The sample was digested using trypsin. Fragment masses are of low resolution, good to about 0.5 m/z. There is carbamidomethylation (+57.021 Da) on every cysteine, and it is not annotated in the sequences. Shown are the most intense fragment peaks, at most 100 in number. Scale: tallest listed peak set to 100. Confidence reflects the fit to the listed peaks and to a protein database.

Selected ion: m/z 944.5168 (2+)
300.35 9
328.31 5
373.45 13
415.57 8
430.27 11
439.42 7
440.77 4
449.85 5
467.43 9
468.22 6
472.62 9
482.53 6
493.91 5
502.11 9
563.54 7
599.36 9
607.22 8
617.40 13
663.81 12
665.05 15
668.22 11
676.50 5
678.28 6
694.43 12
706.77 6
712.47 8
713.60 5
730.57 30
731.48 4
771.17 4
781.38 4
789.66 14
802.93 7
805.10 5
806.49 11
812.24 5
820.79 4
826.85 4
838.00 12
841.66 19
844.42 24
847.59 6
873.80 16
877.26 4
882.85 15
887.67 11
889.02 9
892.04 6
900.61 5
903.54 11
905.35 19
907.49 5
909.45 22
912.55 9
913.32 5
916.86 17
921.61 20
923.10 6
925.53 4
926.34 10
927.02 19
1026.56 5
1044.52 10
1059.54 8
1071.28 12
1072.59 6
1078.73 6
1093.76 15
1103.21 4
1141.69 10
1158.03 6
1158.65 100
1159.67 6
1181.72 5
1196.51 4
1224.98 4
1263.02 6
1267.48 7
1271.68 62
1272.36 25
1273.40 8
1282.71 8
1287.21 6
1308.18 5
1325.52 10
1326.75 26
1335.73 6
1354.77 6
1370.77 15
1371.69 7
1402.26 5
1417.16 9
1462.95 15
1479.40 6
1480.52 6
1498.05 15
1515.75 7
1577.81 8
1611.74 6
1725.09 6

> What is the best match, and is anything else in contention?
ITESSVISNLNEEVILK
Confidence: high, 99%

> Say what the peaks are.
y3 at 373.45, y4 at 472.62, y7 at 844.42, y10 at 1158.65, y11 at 1271.68, y12 at 1370.77, b6 at 617.40, b10 at 1044.52, b14 at 1515.75, b6-H2O at 599.36, b10-H2O at 1026.56, b15-NH3 at 1611.74, a9 at 903.54, y6 or b7 at 730.57, b11-NH3 or y10-NH3 at 1141.69, y10 13C at 1159.67, y12 13C at 1371.69

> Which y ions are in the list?
y3, y4, y7, y10, y11 and y12.

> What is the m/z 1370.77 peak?
m/z: 1370.77 | Ion: y12 | Description: the last 12 residues (VISNLNEEVILK), charge 1+